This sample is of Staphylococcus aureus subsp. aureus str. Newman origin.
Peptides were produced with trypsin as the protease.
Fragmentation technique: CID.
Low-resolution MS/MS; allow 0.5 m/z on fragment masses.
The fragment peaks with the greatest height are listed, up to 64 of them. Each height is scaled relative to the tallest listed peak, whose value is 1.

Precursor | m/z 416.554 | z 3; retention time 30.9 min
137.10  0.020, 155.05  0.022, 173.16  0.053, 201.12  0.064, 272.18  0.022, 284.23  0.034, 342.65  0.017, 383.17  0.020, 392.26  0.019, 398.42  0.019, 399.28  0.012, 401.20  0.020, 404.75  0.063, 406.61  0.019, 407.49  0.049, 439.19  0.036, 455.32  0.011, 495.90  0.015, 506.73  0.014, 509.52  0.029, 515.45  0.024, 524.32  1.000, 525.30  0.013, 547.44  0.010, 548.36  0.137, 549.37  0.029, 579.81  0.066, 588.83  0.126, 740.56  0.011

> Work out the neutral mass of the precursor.
It is 1246.640 Da, since (m/z − 1.00728) × 3 gives that value.

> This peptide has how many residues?
A total of 12 residues.

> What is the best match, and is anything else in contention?
AEGLHGDITQAK(+8.01)
Certainty: very high, 99%

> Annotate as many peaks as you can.
  155.05 y1
  173.16 a2
  201.12 b2
  515.45 y10-H2O++
  524.32 y10++
  579.81 y11-H2O++
  588.83 y11++

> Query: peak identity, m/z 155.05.
Assignment for m/z 155.05: y1, i.e. the last residue (K), charge 1+.

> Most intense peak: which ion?
You are looking at y10++ at m/z 524.32, which corresponds to the last 10 residues (GLHGDITQAK), charge 2+.

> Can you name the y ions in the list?
y1, y10 and y11.